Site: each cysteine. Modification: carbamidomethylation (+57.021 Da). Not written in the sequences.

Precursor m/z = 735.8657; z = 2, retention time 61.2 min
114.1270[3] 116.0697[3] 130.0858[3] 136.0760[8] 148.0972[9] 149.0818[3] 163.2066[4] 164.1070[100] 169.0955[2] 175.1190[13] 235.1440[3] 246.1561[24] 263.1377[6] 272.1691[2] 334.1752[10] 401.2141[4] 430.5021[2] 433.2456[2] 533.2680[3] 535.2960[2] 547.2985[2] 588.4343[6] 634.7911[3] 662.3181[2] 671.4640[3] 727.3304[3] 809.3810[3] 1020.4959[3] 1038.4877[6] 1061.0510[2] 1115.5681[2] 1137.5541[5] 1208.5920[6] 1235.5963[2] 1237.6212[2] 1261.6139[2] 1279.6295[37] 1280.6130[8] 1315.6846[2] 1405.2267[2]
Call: [+28.0313]-YAAVTQFEATDAR (confidence 0.90)
Mods: dimethylation on the N-terminus; Elemental formula: C65H99N17O22; Monoisotopic mass: 1469.7151 Da; Mass error: +1.2 ppm; Intensity explained: 74%; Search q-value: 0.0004; From protein: Puromycin-sensitive aminopeptidase (Npepps, Q11011); Position in protein: 174-186; Precursor neutral mass: 1469.717 Da
Peak labels: 164.1070 a1, 1279.6295 y12, 246.1561 y2, 175.1190 y1, 334.1752 b3, 136.0760 imm Y, 263.1377 b2, 1038.4877 y9, 1208.5920 y11, 1137.5541 y10, 809.3810 y7, 533.2680 y5, 235.1440 a2, 1261.6139 y12-H2O, 433.2456 b4

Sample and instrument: The sample under study is from Mus musculus. Cleaved with trypsin. MS/MS on LTQ Orbitrap, fragmentation by HCD.